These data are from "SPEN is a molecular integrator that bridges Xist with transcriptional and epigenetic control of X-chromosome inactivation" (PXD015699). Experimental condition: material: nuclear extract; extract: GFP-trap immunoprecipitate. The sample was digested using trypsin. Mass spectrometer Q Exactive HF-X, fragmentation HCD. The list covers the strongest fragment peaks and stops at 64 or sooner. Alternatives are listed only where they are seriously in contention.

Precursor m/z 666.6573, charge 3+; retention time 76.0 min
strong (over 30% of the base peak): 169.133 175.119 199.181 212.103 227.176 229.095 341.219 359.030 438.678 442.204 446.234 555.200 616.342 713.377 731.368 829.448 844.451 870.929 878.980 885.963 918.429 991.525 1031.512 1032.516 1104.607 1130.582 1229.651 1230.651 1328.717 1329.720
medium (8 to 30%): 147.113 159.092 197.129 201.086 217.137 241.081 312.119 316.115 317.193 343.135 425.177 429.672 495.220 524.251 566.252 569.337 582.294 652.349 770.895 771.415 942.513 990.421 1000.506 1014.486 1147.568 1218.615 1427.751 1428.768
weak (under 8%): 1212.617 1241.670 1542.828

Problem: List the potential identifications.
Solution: QEAEDPSHLFLDGLEAAR (confidence 99%)

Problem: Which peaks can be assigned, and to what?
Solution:
- y1, 175.119
- b2-NH3, 241.081
- b3-NH3, 312.119
- int. AED, 316.115
- y3, 317.193
- b8-H2O^2+, 438.678
- y4, 446.234
- b9-H2O^2+, 495.220
- b5-H2O, 555.200
- y6, 616.342
- y13^2+, 713.377
- y7, 731.368
- y14^2+, 770.895
- y8, 844.451
- y16^2+, 870.929
- b9-NH3, 990.421
- y9, 991.525
- y10, 1104.607
- y11, 1241.670